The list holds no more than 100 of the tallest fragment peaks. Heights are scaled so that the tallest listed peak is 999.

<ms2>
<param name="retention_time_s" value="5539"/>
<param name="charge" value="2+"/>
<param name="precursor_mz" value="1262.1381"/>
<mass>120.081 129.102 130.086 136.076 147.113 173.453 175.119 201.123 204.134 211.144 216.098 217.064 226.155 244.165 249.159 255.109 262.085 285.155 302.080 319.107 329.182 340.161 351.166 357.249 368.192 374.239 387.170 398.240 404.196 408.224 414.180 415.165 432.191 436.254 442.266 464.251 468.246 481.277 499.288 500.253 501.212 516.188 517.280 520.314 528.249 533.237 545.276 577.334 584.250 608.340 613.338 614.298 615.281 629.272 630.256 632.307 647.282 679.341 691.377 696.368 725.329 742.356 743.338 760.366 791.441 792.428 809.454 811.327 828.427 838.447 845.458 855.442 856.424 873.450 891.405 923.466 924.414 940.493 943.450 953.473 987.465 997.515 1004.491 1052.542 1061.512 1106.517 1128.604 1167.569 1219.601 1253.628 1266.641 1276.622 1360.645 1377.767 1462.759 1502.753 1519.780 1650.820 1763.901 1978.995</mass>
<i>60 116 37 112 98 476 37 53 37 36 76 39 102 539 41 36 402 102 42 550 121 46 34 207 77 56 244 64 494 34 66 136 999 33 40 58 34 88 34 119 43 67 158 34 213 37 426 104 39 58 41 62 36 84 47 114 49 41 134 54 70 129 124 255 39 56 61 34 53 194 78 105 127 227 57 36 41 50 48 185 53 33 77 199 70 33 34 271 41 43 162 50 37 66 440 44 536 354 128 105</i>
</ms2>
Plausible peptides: {"M(+15.99)NGLISQIMGPVVDVDFNGYLPK": "very strong"}
Molecular formula: C113H179N27O34S2; Precursor error: +2.7 ppm; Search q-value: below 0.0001; Protein's organism: Sulfurospirillum multivorans; Residues whose order the peaks leave open: M1-N2, P11-V12
Fragment annotation: b4 at 432.19, b3 at 319.11, y2 at 244.17, y14 at 1519.78, a4 at 404.20, y13 at 1462.76, b5 at 545.28, b2 at 262.09, y15 at 1650.82, y10 at 1167.57, b7 at 760.37, b8 at 873.45, b5-17 at 528.25, y3 at 357.25, y9 at 1052.54, y7 at 838.45, y8 at 953.47, y11 at 1266.64, a5 at 517.28, b4-17 at 415.17, y6 at 691.38, b7-18 at 742.36, y16 at 1763.90, b8-17 at 856.42, b7-17 at 743.34, internal-ISQ at 329.18, y1-18 at 129.10, b6 at 632.31, immonium Y at 136.08, b8-18 at 855.44, y18 at 1979.00, y5 at 577.33, internal-NGL at 285.16, y2-18 at 226.16, y1 at 147.11, b5-64 at 481.28, a8 at 845.46, b4-64 at 368.19, b9 at 1004.49, internal-SQ at 216.10, b10 at 1061.51, b4-18 at 414.18, internal-NGLI at 398.24, b6-18 at 614.30, b8-64 at 809.45, immonium F at 120.08, b7-64 at 696.37, b9-17 at 987.47, internal-IS at 201.12, b9-64 at 940.49, y14-17 at 1502.75, precursor-17^2 at 1253.63, b3-17 at 302.08, internal-LISQ at 442.27, y1-17 at 130.09, internal-LP at 211.14, b3-64 at 255.11, b6-17 at 615.28, y4 at 520.31, b10-64 at 997.52

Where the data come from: The study's record names Sulfurospirillum multivorans and Sulfurospirillum cavolei NBRC 109482. Sample conditions: material: cells; extract: crude extract, short SDS gel cleanup. Enzyme: trypsin. MS instrument: Orbitrap Fusion | fragmentation: HCD.